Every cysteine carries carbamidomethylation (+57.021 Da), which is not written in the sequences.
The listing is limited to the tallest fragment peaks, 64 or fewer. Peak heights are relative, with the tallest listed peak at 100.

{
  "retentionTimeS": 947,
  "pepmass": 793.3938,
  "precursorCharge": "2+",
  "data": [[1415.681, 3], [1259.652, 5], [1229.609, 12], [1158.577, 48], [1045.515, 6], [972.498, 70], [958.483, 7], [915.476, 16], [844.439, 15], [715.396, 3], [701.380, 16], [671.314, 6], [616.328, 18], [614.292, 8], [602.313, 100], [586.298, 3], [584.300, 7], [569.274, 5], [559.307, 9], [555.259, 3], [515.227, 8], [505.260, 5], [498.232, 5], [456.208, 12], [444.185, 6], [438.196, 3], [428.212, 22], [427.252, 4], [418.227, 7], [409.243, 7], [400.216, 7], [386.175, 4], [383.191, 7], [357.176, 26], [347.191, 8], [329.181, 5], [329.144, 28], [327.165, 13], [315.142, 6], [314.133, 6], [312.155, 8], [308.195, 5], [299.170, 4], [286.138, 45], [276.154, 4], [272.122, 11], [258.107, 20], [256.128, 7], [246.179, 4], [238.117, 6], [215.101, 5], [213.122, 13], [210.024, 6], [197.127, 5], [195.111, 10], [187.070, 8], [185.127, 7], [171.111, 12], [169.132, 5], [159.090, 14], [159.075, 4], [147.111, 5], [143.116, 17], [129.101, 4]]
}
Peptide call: AVDAAWGAE[Methyl]VPSAAEK
ID confidence: 90%
Modifications: methylation on E9
Theoretical neutral mass: 1584.7784 Da
Explained intensity: 76%
Backbone bonds with an ion: 14 of 15
Residues the ladder does not order: A1-V2
Marked peaks:
129.101 → y1-H2O
143.116 → a2
147.111 → y1
159.075 → int SA
159.090 → W immonium
169.132 → int VP-CO
171.111 → b2
187.070 → int DA
197.127 → int VP
215.101 → int VD
238.117 → int PSA-H2O
256.128 → int PSA
258.107 → int DAA
272.122 → int GAE[Methyl]
276.154 → y2
286.138 → b3
315.142 → int AWG
327.165 → int PSAA
329.181 → y3-H2O
347.191 → y3
357.176 → b4
400.216 → y4-H2O
418.227 → y4
428.212 → b5
444.185 → int DAAW
456.208 → int PSAAE
505.260 → y5
584.300 → y6-H2O
586.298 → a6
602.313 → y6
614.292 → b6
671.314 → b7
701.380 → y7
844.439 → y8
915.476 → y9
972.498 → y10
1158.577 → y11
1229.609 → y12
1415.681 → y14

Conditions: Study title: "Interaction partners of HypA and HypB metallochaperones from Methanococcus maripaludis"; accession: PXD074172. This one is from Methanococcus maripaludis. Sample conditions: material: Strep-Tactin affinity-purified protein complexes. Digestion protease: trypsin. Instrument = Orbitrap Fusion Lumos.